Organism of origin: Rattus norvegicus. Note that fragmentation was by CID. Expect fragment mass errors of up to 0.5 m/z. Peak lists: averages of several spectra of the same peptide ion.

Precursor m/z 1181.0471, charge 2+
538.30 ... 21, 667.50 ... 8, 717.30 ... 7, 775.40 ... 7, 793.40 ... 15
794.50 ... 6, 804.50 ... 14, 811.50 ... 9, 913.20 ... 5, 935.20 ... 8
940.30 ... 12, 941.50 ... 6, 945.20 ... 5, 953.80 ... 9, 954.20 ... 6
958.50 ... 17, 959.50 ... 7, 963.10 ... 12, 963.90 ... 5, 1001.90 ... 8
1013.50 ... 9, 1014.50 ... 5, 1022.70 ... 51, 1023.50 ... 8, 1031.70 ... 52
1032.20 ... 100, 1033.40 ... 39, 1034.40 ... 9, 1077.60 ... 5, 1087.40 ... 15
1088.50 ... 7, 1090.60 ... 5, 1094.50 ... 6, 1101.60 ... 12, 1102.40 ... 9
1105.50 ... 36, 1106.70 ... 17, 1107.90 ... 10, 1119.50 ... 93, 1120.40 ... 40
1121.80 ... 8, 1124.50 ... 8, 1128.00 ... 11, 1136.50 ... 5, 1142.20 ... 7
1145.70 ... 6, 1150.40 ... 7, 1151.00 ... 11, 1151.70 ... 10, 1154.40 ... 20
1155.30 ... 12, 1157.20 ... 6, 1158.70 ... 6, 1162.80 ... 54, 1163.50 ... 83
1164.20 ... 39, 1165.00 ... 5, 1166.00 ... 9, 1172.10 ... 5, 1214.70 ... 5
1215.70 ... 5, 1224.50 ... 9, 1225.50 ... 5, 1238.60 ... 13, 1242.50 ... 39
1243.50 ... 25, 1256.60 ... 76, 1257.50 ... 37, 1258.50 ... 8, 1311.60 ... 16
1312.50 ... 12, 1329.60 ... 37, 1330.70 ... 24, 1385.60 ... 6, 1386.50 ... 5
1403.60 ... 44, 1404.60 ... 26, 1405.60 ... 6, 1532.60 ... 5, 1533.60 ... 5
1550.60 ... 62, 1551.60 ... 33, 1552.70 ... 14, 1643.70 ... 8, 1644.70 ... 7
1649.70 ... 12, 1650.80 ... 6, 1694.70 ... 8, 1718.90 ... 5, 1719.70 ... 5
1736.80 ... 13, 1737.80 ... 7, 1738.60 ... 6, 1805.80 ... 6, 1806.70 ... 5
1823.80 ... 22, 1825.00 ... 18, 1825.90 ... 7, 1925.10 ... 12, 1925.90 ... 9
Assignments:
  804.50 y6
  1119.50 y9 +SPM
  1256.60 y10 +H
  1403.60 y11 +F
  1550.60 y12 +F
  1649.70 y13 +V
  1736.80 y14 +S
  963.10 y16++ +TS
  1031.70 y17++ +H
  1124.50 y18++ +W
  811.50 b7
  958.50 b8 +F
  1105.50 b9 +F
  1242.50 b10 +H
  1329.60 b11 +S
  1694.70 b14 +PMH
  1238.60 y10-H2O
  1385.60 y11-H2O
  1532.60 y12-H2O
  1718.90 y14-H2O
  793.40 b7-H2O
  940.30 b8-H2O
  1224.50 b10-H2O
  1311.60 b11-H2O
  1077.60 a9
  538.30 b4 or y4
  1823.80 y15 or b15
  1172.10 p-H2O++
  794.50 b7-H2O isotope
  959.50 b8 isotope
  1106.70 b9 isotope
  1120.40 y9 isotope
  1225.50 b10-H2O isotope
  1243.50 b10 isotope
  1257.50 y10 isotope
  1312.50 b11-H2O isotope
  1330.70 b11 isotope
  1404.60 y11 isotope
  1551.60 y12 isotope
  1650.80 y13 isotope
  1737.80 y14 isotope
Match: LWHTSSVFFHSPMHEYAER 99%
PTMs: none
Calculated mass: 2360.0797 Da
Matched intensity: 54%
Bonds covered: 12 of 18
Source protein: Alanine--glyoxylate aminotransferase 2, mitochondrial (Agxt2, Q64565)
Order not fixed by the main ion series: T4-S5, P12-M13, E15-R19